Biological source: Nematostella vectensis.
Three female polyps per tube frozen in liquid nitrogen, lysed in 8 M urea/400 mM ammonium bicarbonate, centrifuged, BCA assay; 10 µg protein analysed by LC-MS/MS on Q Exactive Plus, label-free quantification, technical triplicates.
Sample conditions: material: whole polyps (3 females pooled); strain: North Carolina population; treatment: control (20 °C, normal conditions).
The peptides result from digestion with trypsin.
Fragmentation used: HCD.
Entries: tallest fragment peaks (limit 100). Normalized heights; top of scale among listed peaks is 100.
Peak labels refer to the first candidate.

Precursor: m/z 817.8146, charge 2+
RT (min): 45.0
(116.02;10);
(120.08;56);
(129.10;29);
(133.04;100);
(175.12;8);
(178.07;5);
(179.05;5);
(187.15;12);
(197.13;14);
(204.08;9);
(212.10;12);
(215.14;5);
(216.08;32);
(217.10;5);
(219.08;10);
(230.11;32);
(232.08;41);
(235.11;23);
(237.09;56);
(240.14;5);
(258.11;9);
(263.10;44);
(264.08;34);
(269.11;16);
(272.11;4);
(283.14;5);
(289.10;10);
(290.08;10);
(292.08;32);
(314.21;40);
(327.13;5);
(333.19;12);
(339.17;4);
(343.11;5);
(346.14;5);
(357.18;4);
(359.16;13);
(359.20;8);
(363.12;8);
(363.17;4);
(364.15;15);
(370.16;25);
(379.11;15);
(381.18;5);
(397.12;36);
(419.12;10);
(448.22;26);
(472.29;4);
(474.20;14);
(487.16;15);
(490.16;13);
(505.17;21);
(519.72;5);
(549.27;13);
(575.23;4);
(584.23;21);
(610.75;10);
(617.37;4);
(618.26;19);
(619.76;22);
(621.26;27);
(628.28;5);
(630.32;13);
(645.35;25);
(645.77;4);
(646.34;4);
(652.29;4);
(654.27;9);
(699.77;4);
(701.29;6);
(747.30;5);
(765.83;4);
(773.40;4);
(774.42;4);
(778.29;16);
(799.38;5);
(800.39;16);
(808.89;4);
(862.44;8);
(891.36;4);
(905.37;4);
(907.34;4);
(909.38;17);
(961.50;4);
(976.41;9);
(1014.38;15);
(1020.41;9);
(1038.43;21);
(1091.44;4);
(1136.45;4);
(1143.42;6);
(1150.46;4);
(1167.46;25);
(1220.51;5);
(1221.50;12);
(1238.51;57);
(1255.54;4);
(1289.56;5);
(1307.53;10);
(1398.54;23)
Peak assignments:
imm(F): 120.08
imm(C(cam)): 133.04
y2-H2O: 219.08
a2: 235.11
y2: 237.09
b2: 263.10
b3-H2O: 346.14
TQE internal: 359.16
b3: 364.15
y3-H2O: 379.11
y3: 397.12
C[+57.0215]EE internal: 419.12
b4-H2O: 474.20
C[+57.0215]EEA internal: 490.16
b8^2: 519.72
b9-H2O^2: 575.23
b9^2: 584.23
b10-H2O^2: 610.75
b10^2: 619.76
b5: 621.26
b11^2: 699.77
b7-H2O: 891.36
b7: 909.38
y8: 1014.38
b8-H2O: 1020.41
b8: 1038.43
y9: 1143.42
b9: 1167.46
b10: 1238.51
b11: 1398.54
Suggested sequence: FDTQEKC[+57.0215]EEAC[+57.0215]MS
Reliability: confident
PTMs: carbamidomethylation on C7 and carbamidomethylation on C11 | Elemental formula: C64H99N17O27S3 | Calculated monoisotopic mass: 1633.6058 Da | Precursor mass error: +5.4 ppm | Matched intensity: 47% | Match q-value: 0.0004 | Species: Nematostella vectensis | Neutral mass: 1633.615 Da | Residues the ladder does not order: F1-D2, K6-C7, M12-S13